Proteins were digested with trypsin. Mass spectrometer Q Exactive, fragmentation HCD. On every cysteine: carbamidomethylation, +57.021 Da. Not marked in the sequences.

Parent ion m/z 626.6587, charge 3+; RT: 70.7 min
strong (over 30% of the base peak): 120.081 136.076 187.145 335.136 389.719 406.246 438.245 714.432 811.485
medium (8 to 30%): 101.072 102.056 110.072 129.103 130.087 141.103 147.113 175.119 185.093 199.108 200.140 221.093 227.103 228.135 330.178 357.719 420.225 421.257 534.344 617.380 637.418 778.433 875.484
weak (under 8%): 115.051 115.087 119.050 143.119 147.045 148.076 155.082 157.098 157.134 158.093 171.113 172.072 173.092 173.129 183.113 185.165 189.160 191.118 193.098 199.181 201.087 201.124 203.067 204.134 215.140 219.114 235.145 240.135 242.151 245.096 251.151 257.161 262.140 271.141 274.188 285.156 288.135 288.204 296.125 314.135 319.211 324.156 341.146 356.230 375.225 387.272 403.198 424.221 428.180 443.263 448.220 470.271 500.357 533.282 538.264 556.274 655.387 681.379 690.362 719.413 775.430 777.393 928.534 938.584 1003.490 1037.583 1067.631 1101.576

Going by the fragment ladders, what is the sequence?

The precursor has m/z 626.6587 and charge 3+, which gives a neutral mass of 1876.954 Da.

y series from the C-terminal end, starting value H2O + H+ (19.018):
y1 175.119: +156.101 = R
y2 274.188: +99.069 = V
y3 421.257: +147.069 = F
y4 534.344: +113.087 = L/I
y5 681.379: +147.035 = M(+15.99)
y6 778.433: +97.054 = P
y7 875.484: +97.051 = P
y9 1101.576: +226.092 = possibly E + P (order not shown)
Going from the last y ion to the whole peptide (MH+): 776.39 = residues not identified by this step

The b ions, taken from the N-terminus, build up from a proton (1.007):
b2 221.093: +220.086 = possibly G + Y (order not shown)
b3 335.136: +114.043 = N
b4 448.220: +113.084 = L/I
b? 690.362: +242.142 = possibly E + L/I, or K + N (order not shown)
b? 777.393: +87.031 = S
b? 1003.490: +226.097 = possibly E + P (order not shown)

Result: {220.086}NL{242.142}S{226.097}PPM(+15.99)LFVR, incomplete where a mass is shown. I and L are not distinguished.

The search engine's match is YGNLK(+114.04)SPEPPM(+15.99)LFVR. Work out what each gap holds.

YG accounts for the 220.086 gap (calc. 220.085).
K(+114.04) accounts for the 242.142 gap (calc. 242.138).
PE accounts for the 226.097 gap (calc. 226.095).
Whole peptide: calculated 1876.951 Da, measured 1876.954.

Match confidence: confident, 99%
Explained peaks:
ion	m/z
y(1)	175.119
y(2)	274.188
y(3)	421.257
y(4)	534.344
y(5)	681.379
y(6)	778.433
y(6)(2+)	389.719
y(7)	875.484
y(7)(2+)	438.245
y(9)	1101.576
b(2)	221.093
b(3)	335.136
b(4)	448.220
b(5)	690.362
b(6)	777.393
b(8)	1003.490
y(1)-NH3	158.093
y(2)-NH3	257.161
y(5)-CH4SO	617.380
y(6)-CH4SO	714.432
y(6)-CH4SO(2+)	357.719
y(7)-CH4SO	811.485
y(7)-CH4SO(2+)	406.246
y(9)-CH4SO	1037.583
a(2)	193.098
a(4)	420.225
internal SP-CO	157.098
internal GN	172.072
internal SP	185.093
internal PE-CO	199.108
internal NL-CO	200.140
internal PE	227.103
internal NL	228.135
internal PM(+15.99)	245.096
internal GNL	285.156
internal SPE-H2O	296.125
internal SPE	314.135
internal PEP	324.156
internal K(+114.04)S	330.178
internal LK(+114.04)	356.230
internal LK(+114.04)S	443.263
internal NLK(+114.04)	470.271
internal K(+114.04)SPE	556.274
immonium E	102.056
immonium F	120.081
immonium Y	136.076